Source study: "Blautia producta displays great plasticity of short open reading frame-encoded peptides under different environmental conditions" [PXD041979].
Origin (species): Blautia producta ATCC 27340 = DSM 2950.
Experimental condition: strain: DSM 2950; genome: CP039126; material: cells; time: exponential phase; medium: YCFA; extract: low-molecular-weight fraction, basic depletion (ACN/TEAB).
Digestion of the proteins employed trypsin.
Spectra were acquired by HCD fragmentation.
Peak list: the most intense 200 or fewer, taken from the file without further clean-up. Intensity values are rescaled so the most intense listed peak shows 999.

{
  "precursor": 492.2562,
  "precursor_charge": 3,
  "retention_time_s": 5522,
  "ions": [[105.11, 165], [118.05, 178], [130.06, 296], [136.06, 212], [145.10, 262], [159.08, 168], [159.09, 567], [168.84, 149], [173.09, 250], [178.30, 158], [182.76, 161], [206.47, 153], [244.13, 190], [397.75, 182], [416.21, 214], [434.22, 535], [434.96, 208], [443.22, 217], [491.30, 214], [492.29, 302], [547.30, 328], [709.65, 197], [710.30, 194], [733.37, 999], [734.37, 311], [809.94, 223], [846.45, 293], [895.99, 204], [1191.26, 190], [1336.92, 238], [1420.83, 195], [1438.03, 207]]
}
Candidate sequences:
1) TAAQAWLDALGTEK: 0.99
Modified residues: none; Formula: C65H103N17O22; Monoisotopic mass: 1473.7464 Da; Backbone bonds with an ion: 7 of 13; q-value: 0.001; Source protein: Molecular chaperone Hsp90 (GXM18_09995, A0ABX6J937); Location: 28-41; Residues the ladder does not order: T1-A2, Q4-A5, D8-A9, G11-K14
Peaks accounted for:
- 733.37: y7
- 159.09: imm(W)
- 434.22: y4
- 547.30: y5
- 734.37: y7 isotope
- 130.06: y2-NH3^2
- 846.45: y8
- 145.10: a2
- 173.09: b2
- 443.22: b5
- 416.21: y4-H2O
- 244.13: b3